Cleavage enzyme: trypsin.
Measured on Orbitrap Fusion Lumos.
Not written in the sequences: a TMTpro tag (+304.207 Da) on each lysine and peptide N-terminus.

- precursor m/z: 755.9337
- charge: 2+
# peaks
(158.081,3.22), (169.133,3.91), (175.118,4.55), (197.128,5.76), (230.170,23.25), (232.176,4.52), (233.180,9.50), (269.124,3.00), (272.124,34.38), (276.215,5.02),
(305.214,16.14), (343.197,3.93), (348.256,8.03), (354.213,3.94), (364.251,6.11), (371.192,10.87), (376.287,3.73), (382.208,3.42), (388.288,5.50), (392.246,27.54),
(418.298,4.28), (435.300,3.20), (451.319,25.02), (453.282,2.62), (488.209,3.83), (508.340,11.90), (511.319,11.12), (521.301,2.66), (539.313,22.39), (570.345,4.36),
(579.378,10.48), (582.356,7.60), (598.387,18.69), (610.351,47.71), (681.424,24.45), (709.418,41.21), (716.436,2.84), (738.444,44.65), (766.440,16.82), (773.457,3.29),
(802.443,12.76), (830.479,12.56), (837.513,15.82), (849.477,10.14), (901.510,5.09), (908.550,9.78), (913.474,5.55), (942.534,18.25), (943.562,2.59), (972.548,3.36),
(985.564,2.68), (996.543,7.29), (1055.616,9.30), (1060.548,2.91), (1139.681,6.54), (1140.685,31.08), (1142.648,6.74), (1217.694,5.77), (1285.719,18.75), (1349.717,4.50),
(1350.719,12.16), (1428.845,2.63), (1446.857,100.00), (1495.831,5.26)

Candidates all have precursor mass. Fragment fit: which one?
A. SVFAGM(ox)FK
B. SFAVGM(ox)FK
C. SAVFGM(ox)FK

B.

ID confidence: secure
Peak identities: y1 (451.319) | y2 (598.387) | y4 (802.443) | y5 (901.510) | y6 (972.548) | b1 (392.246) | b2 (539.313) | b3 (610.351) | b4 (709.418) | b5 (766.440) | b6 (913.474) | b7 (1060.548) | y5-CH4SO (837.513) | y6-CH4SO (908.550) | y7-CH4SO (1055.616) | b2-H2O (521.301) | b6-CH4SO (849.477) | b7-CH4SO (996.543) | a1 (364.251) | a2 (511.319) | a3 (582.356) | a4 (681.424) | a5 (738.444) | whole tag (305.214)